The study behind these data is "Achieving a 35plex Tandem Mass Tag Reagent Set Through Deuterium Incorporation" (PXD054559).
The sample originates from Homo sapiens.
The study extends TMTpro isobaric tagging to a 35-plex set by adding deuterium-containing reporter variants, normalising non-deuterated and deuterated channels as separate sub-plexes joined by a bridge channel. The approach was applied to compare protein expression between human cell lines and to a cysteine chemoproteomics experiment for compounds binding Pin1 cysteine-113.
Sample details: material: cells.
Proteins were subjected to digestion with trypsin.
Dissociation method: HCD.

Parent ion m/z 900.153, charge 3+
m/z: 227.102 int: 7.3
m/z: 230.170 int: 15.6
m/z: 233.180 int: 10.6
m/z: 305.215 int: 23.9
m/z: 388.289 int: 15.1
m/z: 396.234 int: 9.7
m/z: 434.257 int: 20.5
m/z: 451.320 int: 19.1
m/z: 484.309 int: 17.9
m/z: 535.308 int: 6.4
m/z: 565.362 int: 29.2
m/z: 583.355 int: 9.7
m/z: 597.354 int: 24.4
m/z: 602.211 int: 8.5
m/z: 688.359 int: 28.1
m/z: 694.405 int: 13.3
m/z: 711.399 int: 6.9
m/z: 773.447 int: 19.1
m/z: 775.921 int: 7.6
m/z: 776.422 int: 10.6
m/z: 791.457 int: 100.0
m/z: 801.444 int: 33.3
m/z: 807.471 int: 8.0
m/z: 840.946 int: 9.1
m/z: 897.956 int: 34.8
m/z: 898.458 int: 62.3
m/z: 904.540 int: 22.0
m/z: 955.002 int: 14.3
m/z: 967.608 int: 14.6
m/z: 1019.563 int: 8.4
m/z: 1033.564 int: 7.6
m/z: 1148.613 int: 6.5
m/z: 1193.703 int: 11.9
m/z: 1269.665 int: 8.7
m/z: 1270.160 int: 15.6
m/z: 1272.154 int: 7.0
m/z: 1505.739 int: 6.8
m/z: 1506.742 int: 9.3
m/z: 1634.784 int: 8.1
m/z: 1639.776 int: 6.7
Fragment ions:
m/z 227.102: int. PE
m/z 305.215: intact tag
m/z 396.234: y4^2
m/z 434.257: b1
m/z 451.320: y1
m/z 484.309: b3^2
m/z 535.308: b2
m/z 565.362: y2
m/z 597.354: b5^2
m/z 602.211: int. PMEED
m/z 694.405: y3
m/z 711.399: b7^2
m/z 773.447: y4-18
m/z 775.921: b8^2
m/z 776.422: b8^2 isotope
m/z 791.457: y4
m/z 897.956: b10^2
m/z 898.458: b10^2 isotope
m/z 904.540: y5
m/z 967.608: b3
m/z 1019.563: y6
m/z 1148.613: y7
m/z 1193.703: b5
m/z 1505.739: y10
m/z 1506.742: y10 isotope
m/z 1634.784: y11
Hits:
- (+304.21)-ETK(+304.21)PEPMEEDLPENK(+304.21), 99%
Elemental formula: C99[13C]21H195N21[15N]6O39S | Intensity explained: 73% | Cleavages seen: 13 of 14 | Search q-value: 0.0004 | Source protein: Stress-induced-phosphoprotein 1 (STIP1, P31948) | Taxon: Homo sapiens | Residues the ladder does not order: P6-M7